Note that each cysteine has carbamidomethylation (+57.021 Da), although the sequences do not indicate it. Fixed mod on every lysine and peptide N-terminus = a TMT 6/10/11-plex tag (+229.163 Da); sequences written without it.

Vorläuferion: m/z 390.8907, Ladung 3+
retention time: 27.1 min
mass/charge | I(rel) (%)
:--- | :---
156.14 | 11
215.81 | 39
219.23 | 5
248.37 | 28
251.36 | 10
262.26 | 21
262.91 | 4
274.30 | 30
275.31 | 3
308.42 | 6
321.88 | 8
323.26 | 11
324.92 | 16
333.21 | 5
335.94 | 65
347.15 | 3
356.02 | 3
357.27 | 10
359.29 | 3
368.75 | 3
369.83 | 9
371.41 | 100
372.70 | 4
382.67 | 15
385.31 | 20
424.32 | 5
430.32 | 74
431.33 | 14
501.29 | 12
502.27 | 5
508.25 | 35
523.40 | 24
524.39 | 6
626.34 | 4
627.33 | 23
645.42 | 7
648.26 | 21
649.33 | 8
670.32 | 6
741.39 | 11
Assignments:
| m/z | ion |
|---|---|
| 262.26 | y2 |
| 333.21 | y3 |
| 430.32 | y4 |
| 215.81 | y4 2+ |
| 501.29 | y5 |
| 251.36 | y5 2+ |
| 648.26 | y6 |
| 324.92 | y6 2+ |
| 424.32 | b2 |
| 523.40 | b3 |
| 670.32 | b4 |
| 335.94 | b4 2+ |
| 741.39 | b5 |
| 371.41 | b5 2+ |
| 385.31 | precursor-H2O 3+ |
| 431.33 | y4 isotope |
| 502.27 | y5 isotope |
| 524.39 | b3 isotope |
| 649.33 | y6 isotope |
Sequence: HGVFAPASR (prob. 99%)
Precursor mass error: -0.5 ppm | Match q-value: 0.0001 | Source protein: CAP-Gly domain-containing linker protein 3 (Clip3, B9EHT4) | Order not shown by the fragments: H1-G2, S8-R9

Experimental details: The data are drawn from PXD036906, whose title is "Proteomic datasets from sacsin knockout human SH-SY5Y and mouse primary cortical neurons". The sample comes from Mus musculus. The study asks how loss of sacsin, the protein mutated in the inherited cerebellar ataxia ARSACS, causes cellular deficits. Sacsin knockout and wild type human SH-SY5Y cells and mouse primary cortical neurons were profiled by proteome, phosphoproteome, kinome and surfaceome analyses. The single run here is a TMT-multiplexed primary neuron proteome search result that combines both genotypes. Peptides were produced with trypsin as the protease. The method of fragmentation was CID. Fragments were measured at unit resolution, so match them within 0.5 m/z.